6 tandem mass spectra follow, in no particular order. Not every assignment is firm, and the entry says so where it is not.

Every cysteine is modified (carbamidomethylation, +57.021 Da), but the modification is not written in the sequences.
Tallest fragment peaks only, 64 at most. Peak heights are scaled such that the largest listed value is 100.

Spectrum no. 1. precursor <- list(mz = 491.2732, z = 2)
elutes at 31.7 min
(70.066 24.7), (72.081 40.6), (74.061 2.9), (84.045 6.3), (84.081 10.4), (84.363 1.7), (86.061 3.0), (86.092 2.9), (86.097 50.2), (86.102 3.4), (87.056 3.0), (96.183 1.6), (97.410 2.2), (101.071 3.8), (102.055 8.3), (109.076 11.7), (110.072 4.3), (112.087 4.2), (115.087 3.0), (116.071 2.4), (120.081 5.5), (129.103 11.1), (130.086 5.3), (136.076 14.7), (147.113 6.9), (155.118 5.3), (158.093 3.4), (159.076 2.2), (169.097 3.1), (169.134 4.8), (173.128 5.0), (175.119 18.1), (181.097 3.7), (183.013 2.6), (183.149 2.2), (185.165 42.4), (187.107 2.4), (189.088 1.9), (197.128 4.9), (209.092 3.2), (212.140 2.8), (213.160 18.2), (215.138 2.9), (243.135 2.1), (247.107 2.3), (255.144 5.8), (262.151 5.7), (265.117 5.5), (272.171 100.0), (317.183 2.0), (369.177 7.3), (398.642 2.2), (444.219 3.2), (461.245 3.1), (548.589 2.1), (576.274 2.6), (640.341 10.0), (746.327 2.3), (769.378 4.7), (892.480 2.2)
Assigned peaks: 175.119: y1, 272.171: y2, 444.219: y4, 640.341: y6, 769.378: y7, 213.160: b2, 158.093: y1-NH3, 255.144: y2-NH3, 185.165: a2, 169.134: internal PV-CO, 197.128: internal PV, 215.138: internal IE-CO, 243.135: internal IE, 369.177: internal PVGD, 70.066: immonium P, 72.081: immonium V, 84.045: immonium E-H2O, 86.097: immonium L/I, 102.055: immonium E, 112.087: immonium R-NH3
Shortlist: {"VIEPVGDPR": "95%"}

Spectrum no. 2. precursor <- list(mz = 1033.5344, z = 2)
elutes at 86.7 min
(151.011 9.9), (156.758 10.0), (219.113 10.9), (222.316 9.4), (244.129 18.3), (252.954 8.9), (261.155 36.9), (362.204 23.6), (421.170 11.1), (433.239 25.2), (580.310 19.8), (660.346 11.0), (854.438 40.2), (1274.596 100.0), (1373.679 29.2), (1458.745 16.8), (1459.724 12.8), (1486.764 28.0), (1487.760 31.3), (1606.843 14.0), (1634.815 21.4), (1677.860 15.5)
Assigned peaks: 261.155: y2, 362.204: y3, 433.239: y4, 580.310: y5, 854.438: b8, 1274.596: b12, 1373.679: b13, 1486.764: b14, 244.129: y2-NH3, 219.113: internal FA, 421.170: internal TFGD, 1487.760: b14 M+1
Shortlist: {"(-17.03)-QTDRGTLVTFGDVLFATNK": "90%"}

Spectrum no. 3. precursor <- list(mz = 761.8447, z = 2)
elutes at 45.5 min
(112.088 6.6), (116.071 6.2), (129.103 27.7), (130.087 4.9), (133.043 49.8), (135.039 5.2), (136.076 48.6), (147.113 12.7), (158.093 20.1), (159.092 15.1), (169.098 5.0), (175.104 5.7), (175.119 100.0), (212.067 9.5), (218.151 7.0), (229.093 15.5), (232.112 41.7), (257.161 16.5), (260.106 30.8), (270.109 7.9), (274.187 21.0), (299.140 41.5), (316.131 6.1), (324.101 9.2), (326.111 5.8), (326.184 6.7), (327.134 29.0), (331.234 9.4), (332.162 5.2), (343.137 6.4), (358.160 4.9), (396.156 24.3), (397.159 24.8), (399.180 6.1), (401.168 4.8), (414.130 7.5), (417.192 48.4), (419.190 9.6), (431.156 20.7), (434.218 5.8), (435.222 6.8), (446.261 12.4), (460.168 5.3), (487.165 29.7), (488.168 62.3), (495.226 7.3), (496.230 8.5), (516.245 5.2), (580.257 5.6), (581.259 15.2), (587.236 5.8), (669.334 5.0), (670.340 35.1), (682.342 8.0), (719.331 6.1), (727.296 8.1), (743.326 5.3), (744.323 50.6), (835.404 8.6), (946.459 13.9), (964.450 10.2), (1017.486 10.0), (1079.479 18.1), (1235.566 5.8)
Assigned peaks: 175.119: y1, 835.404: y8, 964.450: y9, 1079.479: y10, 1235.566: y12, 158.093: y1-NH3, 581.259: y11-NH3++, 270.109: b3-H2O, 327.134: b4-H2O, 727.296: b8-H2O, 401.168: internal GVDE, 112.088: immonium R-NH3
Shortlist: {"DTAGVDEGMNGLSTR": "90%"}

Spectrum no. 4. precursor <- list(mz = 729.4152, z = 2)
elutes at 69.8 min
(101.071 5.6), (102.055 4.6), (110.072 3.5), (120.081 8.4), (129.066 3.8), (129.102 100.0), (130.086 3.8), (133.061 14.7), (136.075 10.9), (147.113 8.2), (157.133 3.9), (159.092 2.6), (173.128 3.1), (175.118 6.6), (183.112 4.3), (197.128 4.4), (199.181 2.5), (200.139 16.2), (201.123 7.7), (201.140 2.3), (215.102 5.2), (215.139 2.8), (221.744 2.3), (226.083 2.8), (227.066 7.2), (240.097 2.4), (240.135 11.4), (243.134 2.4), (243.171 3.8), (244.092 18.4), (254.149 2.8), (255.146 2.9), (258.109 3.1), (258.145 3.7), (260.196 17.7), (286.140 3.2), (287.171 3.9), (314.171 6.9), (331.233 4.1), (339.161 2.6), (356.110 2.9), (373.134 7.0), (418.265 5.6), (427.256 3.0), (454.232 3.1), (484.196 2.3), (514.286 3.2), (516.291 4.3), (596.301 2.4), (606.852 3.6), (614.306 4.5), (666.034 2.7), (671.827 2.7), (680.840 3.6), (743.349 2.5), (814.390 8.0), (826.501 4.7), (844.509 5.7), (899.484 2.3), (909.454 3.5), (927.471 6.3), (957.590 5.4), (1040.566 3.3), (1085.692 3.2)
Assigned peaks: 260.196: y2, 331.233: y3, 418.265: y4, 844.509: y8, 957.590: y9, 1085.692: y10, 244.092: b2, 373.134: b3, 614.306: b5, 743.349: b6, 814.390: b7, 927.471: b8, 1040.566: b9, 243.171: y2-NH3, 826.501: y8-H2O, 226.083: b2-H2O, 227.066: b2-NH3, 356.110: b3-NH3, 484.196: b4-NH3, 596.301: b5-H2O, 909.454: b8-H2O, 899.484: a8, 287.171: internal SAK, 314.171: internal LEA, 427.256: internal LEAL, 101.071: immonium Q, 102.055: immonium E
Shortlist: {"DQEKLEALLSAKL": "99%"}

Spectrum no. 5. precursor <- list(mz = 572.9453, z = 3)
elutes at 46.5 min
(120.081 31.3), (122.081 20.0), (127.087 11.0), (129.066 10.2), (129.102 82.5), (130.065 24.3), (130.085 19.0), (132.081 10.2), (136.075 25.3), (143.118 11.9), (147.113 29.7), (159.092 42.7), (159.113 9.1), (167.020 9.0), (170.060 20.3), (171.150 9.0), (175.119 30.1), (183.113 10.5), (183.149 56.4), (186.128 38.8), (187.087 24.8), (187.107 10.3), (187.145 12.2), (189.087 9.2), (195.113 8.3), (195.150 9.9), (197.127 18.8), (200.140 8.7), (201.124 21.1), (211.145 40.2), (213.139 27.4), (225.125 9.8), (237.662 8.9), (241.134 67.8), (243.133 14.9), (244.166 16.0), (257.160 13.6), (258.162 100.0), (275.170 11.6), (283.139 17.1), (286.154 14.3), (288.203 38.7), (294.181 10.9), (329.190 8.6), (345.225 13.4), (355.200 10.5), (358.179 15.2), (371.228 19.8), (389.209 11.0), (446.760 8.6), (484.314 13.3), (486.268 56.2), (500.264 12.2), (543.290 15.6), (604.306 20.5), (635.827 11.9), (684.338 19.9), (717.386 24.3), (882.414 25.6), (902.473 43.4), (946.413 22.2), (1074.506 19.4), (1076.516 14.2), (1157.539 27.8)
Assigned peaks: 147.113: y1, 275.170: y2, 389.209: y3, 195.113: y3++, 486.268: y4, 1074.506: y9, 286.154: b2, 129.102: y1-H2O, 130.085: y1-NH3, 257.160: y2-H2O, 1157.539: y10-CH4SO, 258.162: a2, 358.179: internal PLM(+15.99), 159.092: immonium W
Shortlist: {"WVPLM(+15.99)MEGRDPNQK": "80%", "WVPLMM(+15.99)EGRDPNQK": "10%"}
Positional isomers that this scan does not fully resolve.

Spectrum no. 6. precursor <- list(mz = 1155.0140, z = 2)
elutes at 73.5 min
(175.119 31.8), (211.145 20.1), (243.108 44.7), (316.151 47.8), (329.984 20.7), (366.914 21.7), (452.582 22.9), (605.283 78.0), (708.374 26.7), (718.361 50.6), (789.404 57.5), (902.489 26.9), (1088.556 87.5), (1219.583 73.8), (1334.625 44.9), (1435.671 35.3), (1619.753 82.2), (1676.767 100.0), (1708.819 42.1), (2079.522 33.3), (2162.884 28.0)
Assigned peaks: 175.119: y1, 605.283: y5, 718.361: y6, 789.404: y7, 902.489: y8, 1088.556: y10, 1219.583: y11, 1334.625: y12, 1435.671: y13, 1619.753: y15, 1676.767: y16, 316.151: b3, 243.108: internal QN
Shortlist: {"SDIMADGPSTDMGELALGQNMR": "99%"}

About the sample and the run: Proteolytic enzyme: trypsin. Fragmentation: HCD; instrument: Q Exactive.